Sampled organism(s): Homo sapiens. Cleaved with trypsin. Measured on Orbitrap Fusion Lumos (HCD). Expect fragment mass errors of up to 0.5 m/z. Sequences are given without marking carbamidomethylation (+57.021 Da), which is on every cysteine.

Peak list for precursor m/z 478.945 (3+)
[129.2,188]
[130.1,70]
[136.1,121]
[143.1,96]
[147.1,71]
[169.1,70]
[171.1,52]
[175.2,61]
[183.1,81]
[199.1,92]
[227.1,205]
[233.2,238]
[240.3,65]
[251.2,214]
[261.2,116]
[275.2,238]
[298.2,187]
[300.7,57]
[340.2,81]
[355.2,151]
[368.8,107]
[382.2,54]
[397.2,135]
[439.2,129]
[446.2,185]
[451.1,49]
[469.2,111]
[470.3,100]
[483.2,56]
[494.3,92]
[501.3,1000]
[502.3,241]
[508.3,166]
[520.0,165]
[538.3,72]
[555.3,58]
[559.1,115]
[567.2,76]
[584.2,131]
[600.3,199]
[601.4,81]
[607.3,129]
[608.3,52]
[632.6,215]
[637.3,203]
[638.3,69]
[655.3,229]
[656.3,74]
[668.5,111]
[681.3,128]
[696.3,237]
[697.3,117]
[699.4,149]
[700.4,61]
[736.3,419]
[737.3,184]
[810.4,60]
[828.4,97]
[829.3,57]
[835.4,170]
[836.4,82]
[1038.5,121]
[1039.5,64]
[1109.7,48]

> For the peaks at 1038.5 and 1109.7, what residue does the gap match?
A difference of 71.2 is observed; it matches alanine (A), residue mass 71.0.

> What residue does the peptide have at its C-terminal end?
K = lysine.

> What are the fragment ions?
y1 (147.1), y2 (275.2), y4 (501.3), y4++ (251.2), y5 (600.3), y5++ (300.7), y6 (699.4), y7 (828.4), y9 (1038.5), y9++ (520.0), y10 (1109.7), y10++ (555.3), y12++ (668.5), y12+++ (446.2), b4 (397.2), b5 (494.3), b6 (607.3), b7 (736.3), b7++ (368.8), b8 (835.4), y4-H2O (483.2), y7-H2O (810.4), a2 (169.1), a3 (298.2), y4 M+1 (502.3), y5 M+1 (601.4), b6 M+1 (608.3), y6 M+1 (700.4), b7 M+1 (737.3), y7 M+1 (829.3), b8 M+1 (836.4), y9 M+1 (1039.5)

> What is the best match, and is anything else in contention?
VPEAPIEVVPEKK
Certainty: confident

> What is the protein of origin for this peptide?
Isoform 12 of Titin (TTN, Q8WZ42-12), residues 12959 to 12971.

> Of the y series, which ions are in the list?
y1, y2, y4, y5, y6, y7, y9, y10 and y12.